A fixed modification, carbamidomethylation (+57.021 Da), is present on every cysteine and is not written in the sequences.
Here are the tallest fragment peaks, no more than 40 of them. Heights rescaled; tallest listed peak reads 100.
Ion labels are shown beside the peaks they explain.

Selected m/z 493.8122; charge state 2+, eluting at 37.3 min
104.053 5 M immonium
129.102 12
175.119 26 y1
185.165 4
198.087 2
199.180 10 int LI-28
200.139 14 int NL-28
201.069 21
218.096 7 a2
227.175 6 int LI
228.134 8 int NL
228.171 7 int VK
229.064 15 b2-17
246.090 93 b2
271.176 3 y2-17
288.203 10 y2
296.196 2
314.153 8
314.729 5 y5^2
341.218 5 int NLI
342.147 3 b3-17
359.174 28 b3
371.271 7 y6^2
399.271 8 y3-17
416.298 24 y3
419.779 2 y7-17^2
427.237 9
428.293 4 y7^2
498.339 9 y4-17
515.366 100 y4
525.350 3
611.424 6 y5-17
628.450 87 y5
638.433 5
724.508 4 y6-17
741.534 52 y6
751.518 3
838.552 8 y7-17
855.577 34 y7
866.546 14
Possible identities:
1) MNLIVKLR - firm, 99%
Chemical formula: C44H83N13O10S
Bonds covered: 7 of 7

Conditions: Conditions of this sample: run type: standard. The fragments were produced by HCD. The sample consists of synthetic peptides.